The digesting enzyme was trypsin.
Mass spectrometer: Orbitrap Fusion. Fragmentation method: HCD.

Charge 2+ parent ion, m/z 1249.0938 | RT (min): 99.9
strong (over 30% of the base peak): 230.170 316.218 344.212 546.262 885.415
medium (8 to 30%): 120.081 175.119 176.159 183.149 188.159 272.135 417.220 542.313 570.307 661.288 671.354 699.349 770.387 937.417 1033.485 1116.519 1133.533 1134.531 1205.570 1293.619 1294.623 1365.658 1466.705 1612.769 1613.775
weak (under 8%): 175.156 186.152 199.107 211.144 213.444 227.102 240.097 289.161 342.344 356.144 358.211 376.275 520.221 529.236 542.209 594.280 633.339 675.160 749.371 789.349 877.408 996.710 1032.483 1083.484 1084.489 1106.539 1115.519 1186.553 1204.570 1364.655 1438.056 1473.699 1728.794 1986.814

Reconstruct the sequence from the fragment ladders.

With m/z 1249.0938 and charge 2+, the precursor has a neutral mass of 2496.173 Da.

The y series goes from the C-terminus, and its starting value is water plus a proton (19.018):
y1 175.119: +156.101 = R
y2 289.161: +114.042 = N
y3 417.220: +128.059 = Q
y4 546.262: +129.042 = E
y5 661.288: +115.026 = D
y6 789.349: +128.061 = Q
y8 1083.484: +294.135 = maybe F + F
y10 1293.619: +210.135 = a gap that could be L/I + P
y11 1364.655: +71.036 = A
y13 1612.769: +248.114 = a gap that could be F + T
Spacing between the final y ion and MH+: 884.41 = residues not identified by this step

b ions: N-terminus first, starting mass one proton (1.007):
b1 344.212: +343.205 = N with the terminal +229.16
b3 570.307: +226.095 = a gap that could be E + P
b4 699.349: +129.042 = E
b5 770.387: +71.038 = A
b6 885.415: +115.028 = D
b7 1032.483: +147.068 = F
b8 1133.533: +101.050 = T
b9 1204.570: +71.037 = A

That gives [+229.1629]-N{226.095}EADFTA{210.135}{294.135}QDEQNR; these steps do not settle the rest.

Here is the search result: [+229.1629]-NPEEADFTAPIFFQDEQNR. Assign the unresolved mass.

The gap of 226.095 is PE, calculated 226.095.
The gap of 210.135 is PI, calculated 210.137.
The gap of 294.135 is FF, calculated 294.137.
Peptide mass: 2496.176 Da (calculated).

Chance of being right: 0.99
Ions assigned:
y1 +R: 175.12
y2 +N: 289.16
y3 +Q: 417.22
y4 +E: 546.26
y5 +D: 661.29
y6 +Q: 789.35
y8 +FF: 1083.48
y10 +PI: 1293.62
y11 +A: 1364.66
y13 +FT: 1612.77
b1 +[+229.1629]-N: 344.21
b3 +PE: 570.31
b4 +E: 699.35
b5 +A: 770.39
b6 +D: 885.42
b7 +F: 1032.48
b8 +T: 1133.53
b9 +A: 1204.57
y2-NH3: 272.14
y4-NH3: 529.24
b8-H2O: 1115.52
b9-H2O: 1186.55
a1: 316.22
a3: 542.31
a4: 671.35
internal PI-CO: 183.15
internal PE-CO: 199.11
internal PI: 211.14
internal PE: 227.10
internal PEE: 356.14
internal PIF: 358.21
internal PEEAD: 542.21
internal PIFFQ: 633.34
imm(F): 120.08
tag ion: 230.17
y8 isotope: 1084.49
b8 isotope: 1134.53
y13 isotope: 1613.78